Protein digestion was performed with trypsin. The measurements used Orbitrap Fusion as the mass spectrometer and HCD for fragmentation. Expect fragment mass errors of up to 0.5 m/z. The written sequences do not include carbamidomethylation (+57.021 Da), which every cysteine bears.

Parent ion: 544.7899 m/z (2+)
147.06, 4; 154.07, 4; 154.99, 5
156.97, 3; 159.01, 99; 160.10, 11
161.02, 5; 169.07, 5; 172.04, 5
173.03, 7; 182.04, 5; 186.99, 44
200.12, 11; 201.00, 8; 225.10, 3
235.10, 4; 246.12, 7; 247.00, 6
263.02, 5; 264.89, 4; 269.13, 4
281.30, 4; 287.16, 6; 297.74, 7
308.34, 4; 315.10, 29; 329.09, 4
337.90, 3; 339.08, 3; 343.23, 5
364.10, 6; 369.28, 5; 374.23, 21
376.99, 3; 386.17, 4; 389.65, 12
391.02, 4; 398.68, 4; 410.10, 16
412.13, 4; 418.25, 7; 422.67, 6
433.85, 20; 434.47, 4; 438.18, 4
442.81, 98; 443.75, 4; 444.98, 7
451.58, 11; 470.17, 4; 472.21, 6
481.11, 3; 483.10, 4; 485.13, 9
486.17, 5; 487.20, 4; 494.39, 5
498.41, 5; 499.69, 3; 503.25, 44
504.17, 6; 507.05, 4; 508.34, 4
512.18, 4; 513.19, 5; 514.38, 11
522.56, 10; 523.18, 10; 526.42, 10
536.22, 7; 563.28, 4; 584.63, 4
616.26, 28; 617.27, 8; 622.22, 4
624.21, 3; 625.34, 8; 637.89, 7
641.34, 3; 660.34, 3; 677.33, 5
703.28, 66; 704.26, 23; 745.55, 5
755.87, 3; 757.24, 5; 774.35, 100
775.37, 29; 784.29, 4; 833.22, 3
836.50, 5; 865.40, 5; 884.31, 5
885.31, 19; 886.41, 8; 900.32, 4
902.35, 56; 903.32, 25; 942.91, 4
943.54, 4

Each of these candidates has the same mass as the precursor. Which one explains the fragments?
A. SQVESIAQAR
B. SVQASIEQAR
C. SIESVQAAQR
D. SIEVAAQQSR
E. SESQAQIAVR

Option B, SVQASIEQAR. Per candidate, the matched b and y ions number 6 for A, 12 for B, 4 for C, 3 for D and 2 for E.

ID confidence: 99%
Identified fragments: 246.12 y2; 374.23 y3; 503.25 y4; 616.26 y5; 703.28 y6; 774.35 y7; 902.35 y8; 451.58 y8++; 186.99 b2; 315.10 b3; 386.17 b4; 485.13 y4-H2O; 885.31 y8-NH3; 442.81 y8-H2O++; 169.07 b2-H2O; 159.01 a2; 287.16 a3; 504.17 y4 M+1; 617.27 y5 M+1; 704.26 y6 M+1; 775.37 y7 M+1; 886.41 y8-NH3 M+1; 903.32 y8 M+1